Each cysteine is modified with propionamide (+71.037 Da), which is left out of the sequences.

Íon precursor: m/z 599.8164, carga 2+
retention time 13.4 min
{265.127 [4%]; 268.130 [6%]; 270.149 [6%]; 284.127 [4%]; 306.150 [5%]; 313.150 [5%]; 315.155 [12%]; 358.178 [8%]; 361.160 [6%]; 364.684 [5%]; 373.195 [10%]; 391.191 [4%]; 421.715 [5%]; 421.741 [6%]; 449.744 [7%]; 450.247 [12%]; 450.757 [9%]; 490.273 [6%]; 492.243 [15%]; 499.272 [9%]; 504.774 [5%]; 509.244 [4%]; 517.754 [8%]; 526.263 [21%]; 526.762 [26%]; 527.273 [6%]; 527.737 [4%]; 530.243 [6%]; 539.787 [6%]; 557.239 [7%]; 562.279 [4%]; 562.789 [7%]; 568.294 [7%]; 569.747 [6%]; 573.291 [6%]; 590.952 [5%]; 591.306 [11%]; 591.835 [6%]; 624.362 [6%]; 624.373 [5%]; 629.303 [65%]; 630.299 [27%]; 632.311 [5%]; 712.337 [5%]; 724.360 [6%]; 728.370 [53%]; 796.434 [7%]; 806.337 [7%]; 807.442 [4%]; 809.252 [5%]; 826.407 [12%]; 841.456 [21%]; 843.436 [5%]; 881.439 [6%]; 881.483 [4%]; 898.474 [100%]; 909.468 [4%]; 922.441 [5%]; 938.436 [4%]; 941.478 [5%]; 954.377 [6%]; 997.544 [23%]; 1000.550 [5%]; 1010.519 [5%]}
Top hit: SNVGLVHTSER
Assignment confidence: 99%
Molecular formula: C49H83N17O18
Theoretical neutral mass: 1197.6102 Da
Matched intensity: 52%
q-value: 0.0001
Species: Homo sapiens
Observed mass: 1197.618 Da
Peaks accounted for: 391.191 -> y3, 492.243 -> y4, 629.303 -> y5, 315.155 -> y5++, 728.370 -> y6, 364.684 -> y6++, 841.456 -> y7, 898.474 -> y8, 449.744 -> y8++, 997.544 -> y9, 499.272 -> y9++, 358.178 -> b4, 306.150 -> y5-H2O++, 881.439 -> y8-NH3, 490.273 -> y9-H2O++, 284.127 -> b3-NH3, 591.306 -> p-NH3++

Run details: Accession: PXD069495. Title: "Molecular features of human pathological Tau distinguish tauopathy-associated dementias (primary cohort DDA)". Derived from Homo sapiens. Sample conditions: material: cerebral cortex; clinical group: Alzheimer disease; extract: sarkosyl-insoluble fraction. The sample was digested using trypsin. Which instrument? timsTOF Pro.